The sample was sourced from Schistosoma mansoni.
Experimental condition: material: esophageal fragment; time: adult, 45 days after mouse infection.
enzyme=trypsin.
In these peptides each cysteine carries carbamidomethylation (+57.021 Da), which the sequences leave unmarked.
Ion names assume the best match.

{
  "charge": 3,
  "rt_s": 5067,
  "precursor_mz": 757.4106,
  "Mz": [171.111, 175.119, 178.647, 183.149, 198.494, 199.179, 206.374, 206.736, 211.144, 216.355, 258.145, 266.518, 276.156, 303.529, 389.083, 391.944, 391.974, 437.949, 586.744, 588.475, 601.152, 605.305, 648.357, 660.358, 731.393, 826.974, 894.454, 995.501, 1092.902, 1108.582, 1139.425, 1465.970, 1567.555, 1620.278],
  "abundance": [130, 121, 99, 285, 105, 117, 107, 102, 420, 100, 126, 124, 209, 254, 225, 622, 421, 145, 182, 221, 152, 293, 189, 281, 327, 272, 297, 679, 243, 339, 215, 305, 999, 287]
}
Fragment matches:
171.111 b2
258.145 a3
276.156 y2
660.358 y6
731.393 y7
894.454 y8
995.501 y9
1108.582 y10
Top hit: AVDPLTPLLNQLTYAGLVDEK
Confidence: 0.90
PTMs: none
Formula: C103H168N24O33
Calculated monoisotopic mass: 2269.2206 Da
Explained intensity: 27%
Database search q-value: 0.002
From protein: Vacuolar protein sorting-associated protein 33A (A0A5K4FAI0)
Protein positions: 245-265
Stretches of unproven order: A1-V2, D3-Q11, G16-D19, E20-K21